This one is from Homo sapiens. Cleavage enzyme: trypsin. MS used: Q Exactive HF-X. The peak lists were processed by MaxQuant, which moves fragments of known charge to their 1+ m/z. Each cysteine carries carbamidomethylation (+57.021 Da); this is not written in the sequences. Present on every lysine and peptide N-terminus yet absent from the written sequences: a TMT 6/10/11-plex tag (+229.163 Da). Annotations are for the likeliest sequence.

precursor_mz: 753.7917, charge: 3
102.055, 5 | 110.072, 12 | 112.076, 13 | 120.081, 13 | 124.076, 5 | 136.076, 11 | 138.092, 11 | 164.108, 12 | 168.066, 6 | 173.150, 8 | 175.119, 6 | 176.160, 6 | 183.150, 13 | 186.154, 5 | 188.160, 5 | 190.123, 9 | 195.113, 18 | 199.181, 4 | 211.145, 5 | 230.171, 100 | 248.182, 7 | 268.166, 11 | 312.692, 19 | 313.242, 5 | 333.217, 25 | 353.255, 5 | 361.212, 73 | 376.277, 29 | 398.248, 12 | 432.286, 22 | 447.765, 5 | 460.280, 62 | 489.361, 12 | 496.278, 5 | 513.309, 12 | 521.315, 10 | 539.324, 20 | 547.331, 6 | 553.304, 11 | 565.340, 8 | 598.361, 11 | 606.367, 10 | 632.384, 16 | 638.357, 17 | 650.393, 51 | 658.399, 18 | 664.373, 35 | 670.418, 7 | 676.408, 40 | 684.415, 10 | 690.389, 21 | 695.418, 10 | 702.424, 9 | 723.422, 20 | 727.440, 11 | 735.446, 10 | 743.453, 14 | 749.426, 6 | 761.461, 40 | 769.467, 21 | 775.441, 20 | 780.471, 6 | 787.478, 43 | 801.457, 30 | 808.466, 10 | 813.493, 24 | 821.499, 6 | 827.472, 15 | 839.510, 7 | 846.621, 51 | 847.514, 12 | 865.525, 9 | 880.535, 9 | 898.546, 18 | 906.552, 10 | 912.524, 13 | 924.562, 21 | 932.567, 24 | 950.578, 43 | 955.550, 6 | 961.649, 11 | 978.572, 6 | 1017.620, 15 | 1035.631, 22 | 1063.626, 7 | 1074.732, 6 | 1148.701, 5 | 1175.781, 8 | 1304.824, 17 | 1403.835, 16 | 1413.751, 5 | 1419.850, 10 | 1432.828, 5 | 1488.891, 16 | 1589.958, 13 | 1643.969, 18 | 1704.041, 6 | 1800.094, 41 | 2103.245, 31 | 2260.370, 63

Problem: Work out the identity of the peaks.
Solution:
- 102.055: E immonium
- 230.171: cleaved tag
- 268.166: internal PLG
- 333.217: a1
- 361.212: b1
- 376.277: y1
- 432.286: a2
- 460.280: b2
- 489.361: y2
- 496.278: internal PLGID
- 539.324: b3-18
- 670.418: b4
- 727.440: b5
- 846.621: y3
- 955.550: b7
- 961.649: y4
- 1074.732: y5
- 1175.781: y6
- 1304.824: y7
- 1413.751: b11
- 1419.850: y8
- 1589.958: y10
- 1800.094: y12

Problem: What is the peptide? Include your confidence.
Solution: MVPLGIDETIDKLK
Est. probability: 99%

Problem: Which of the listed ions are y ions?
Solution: y1, y2, y3, y4, y5, y6, y7, y8, y10 and y12.

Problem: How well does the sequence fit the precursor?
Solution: A theoretical m/z of 753.7916 puts the error at +0.2 ppm.

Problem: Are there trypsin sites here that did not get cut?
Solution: 1, C-terminal to K12.